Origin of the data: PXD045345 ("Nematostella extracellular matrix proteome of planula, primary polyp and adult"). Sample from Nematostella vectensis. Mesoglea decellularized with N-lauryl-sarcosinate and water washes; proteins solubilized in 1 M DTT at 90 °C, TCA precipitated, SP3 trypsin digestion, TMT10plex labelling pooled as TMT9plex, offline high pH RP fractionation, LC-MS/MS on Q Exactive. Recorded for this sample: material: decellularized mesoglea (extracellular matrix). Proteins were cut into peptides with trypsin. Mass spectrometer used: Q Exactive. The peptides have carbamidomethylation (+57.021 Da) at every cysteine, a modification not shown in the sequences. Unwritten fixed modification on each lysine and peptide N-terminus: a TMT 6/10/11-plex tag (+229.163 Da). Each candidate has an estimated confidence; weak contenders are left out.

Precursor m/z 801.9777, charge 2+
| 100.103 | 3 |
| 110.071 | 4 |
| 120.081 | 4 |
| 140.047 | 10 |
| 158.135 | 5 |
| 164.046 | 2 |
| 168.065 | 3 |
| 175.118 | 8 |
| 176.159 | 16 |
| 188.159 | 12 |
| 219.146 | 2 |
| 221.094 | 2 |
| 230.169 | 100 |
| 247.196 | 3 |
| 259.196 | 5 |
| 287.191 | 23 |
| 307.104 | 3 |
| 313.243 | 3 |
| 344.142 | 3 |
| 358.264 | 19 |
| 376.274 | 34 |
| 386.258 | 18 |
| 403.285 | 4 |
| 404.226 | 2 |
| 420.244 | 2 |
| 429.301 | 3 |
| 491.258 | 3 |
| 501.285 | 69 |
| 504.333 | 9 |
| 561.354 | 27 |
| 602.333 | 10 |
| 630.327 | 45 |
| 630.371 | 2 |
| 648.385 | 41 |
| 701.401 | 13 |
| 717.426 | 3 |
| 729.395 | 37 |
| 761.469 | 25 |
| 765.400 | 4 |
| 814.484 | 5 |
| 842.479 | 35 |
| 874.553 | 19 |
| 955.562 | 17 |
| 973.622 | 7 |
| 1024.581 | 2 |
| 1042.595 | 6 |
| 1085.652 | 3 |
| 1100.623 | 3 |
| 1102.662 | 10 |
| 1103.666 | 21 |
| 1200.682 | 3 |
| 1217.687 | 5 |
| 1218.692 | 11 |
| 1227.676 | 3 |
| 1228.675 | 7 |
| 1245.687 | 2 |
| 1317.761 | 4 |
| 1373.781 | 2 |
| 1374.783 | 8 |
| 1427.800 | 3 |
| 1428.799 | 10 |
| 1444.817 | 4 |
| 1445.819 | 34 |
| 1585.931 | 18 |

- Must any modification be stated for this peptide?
  No modification to report.

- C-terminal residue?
  It is lysine (K).

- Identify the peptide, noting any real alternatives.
  GVDEVLLSGQK
Assignment confidence: high

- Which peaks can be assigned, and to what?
  376.274: y1+ | 504.333: y2+ | 561.354: y3+ | 648.385: y4+ | 761.469: y5+ | 874.553: y6+ | 973.622: y7+ | 1102.662: y8+ | 1217.687: y9+ | 287.191: b1+ | 386.258: b2+ | 501.285: b3+ | 630.327: b4+ | 729.395: b5+ | 842.479: b6+ | 955.562: b7+ | 1042.595: b8+ | 1227.676: b10+ | 630.371: y4-H2O+ | 1024.581: b8-H2O+ | 259.196: a1+ | 358.264: a2+ | 602.333: a4+ | 701.401: a5+ | 814.484: a6+ | 344.142: int(VDE) | 230.169: cleaved tag

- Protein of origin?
  Sorting nexin (NEMVEDRAFT_v1g161158, A7RP73), residues 182 to 192.

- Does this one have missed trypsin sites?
  No.

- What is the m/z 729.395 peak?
  Peak m/z 729.395 -> b5+: the first 5 residues (GVDEV), charge 1+.

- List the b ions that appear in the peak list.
  b1, b2, b3, b4, b5, b6, b7, b8 and b10.